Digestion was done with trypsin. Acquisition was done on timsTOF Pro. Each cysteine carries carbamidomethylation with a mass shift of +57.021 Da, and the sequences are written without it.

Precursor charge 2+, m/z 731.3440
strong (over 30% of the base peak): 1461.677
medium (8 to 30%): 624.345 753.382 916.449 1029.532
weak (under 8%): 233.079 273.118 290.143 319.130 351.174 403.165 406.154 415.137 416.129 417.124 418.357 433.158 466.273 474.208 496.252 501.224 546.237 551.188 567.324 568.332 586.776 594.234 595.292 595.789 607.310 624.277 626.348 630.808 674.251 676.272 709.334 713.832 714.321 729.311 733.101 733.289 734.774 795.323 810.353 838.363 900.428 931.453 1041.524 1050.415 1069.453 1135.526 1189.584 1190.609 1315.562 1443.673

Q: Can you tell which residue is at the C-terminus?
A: Lysine, i.e. K.

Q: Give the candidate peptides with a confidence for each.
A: SNACLYEGTYRK (prob. 0.99)

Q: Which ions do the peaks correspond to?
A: 273.118 = b3 | 415.137 = b4-H2O | 416.129 = b4-NH3 | 433.158 = b4 | 466.273 = y3 | 546.237 = b5 | 567.324 = y4 | 586.776 = y9-NH3++ | 595.292 = y9++ | 595.789 = y9++ M+1 | 607.310 = y5-NH3 | 624.345 = y5 | 630.808 = y10++ | 753.382 = y6 | 916.449 = y7 | 1029.532 = y8 | 1189.584 = y9 | 1315.562 = b11 | 1461.677 = prec

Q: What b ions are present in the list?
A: b3, b4, b5 and b11.

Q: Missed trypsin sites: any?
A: Yes; the enzyme missed 1, after R11.

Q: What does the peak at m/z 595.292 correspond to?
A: The identity of the m/z 595.292 peak is y9++: the last 9 residues (CLYEGTYRK), charge 2+.